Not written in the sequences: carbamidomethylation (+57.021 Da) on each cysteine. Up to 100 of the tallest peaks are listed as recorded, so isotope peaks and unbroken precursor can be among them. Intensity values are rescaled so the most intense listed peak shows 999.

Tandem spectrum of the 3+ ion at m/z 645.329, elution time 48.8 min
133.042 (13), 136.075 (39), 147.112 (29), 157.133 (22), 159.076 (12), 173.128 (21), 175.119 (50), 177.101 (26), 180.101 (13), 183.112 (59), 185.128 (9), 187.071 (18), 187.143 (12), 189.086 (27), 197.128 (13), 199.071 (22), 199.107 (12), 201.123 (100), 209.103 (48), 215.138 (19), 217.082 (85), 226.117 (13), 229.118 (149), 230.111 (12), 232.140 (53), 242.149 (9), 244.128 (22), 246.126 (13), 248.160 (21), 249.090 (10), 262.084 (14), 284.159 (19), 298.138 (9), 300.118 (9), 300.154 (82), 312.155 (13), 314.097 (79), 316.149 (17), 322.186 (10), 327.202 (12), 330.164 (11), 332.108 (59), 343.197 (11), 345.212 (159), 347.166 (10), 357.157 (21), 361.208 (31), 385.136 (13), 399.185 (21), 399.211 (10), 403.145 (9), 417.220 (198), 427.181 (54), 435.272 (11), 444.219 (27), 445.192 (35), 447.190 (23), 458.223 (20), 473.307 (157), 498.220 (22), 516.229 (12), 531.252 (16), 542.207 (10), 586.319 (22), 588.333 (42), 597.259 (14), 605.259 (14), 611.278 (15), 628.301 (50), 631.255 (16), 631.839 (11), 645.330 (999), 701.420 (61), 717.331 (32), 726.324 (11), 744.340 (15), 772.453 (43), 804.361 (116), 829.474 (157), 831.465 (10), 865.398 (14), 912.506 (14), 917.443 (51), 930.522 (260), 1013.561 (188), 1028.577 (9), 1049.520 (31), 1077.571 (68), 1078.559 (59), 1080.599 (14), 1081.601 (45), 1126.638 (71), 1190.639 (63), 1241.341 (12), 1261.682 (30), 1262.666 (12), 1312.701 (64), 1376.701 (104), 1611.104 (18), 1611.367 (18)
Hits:
#1 IDSEIDALM[Oxidation]TGALDKPTK: 0.99
Modified residues: oxidation on M9
Elemental formula: C82H140N20O31S
Backbone bonds with an ion: 15 of 17
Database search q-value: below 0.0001
Precursor neutral mass: 1932.965 Da
Order taken from the database: I1-D2, L8-M9
Assignments: 147.112 y1 | 157.133 int. AL-CO | 159.076 int. TG | 185.128 int. AL | 187.071 int. DA | 189.086 int. SE-CO | 199.071 int. SE-H2O | 199.107 int. PT | 201.123 a2 | 217.082 int. SE | 229.118 b2 | 230.111 int. TGA | 242.149 int. GAL | 244.128 int. DK | 248.160 y2 | 249.090 int. M[Oxidation]T | 298.138 b3-H2O | 300.154 int. IDA | 312.155 int. SEI-H2O | 314.097 int. DSE-H2O | 316.149 b3 | 327.202 y3-H2O | 330.164 int. SEI | 332.108 int. DSE | 343.197 int. TGAL | 345.212 y3 | 427.181 b4-H2O | 445.192 b4 | 447.190 int. DALM[Oxidation] | 473.307 y4 | 588.333 y5 | 645.330 precursor+++ | 701.420 y6 | 726.324 b7-H2O | 744.340 b7 | 772.453 y7 | 829.474 y8 | 912.506 y9-H2O | 930.522 y9 | 1013.561 y10-CH4SO | 1126.638 y11-CH4SO | 1190.639 y11 | 1261.682 y12 | 1312.701 y13-CH4SO | 1376.701 y13

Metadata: Taxonomy: Schistosoma mansoni. Reanalysis of shotgun proteomics data from dissected esophageal fragments of adult Schistosoma mansoni worms, aimed at characterising esophageal gland proteins (such as MEG proteins) as potential vaccine antigens. The original design compared esophageal fragments with the posterior male body as a reference proteome. Experimental condition: material: esophageal fragment of adult worm; time: adult, 45 days after mouse infection. Cleaved with trypsin. The instrument was Q Exactive HF.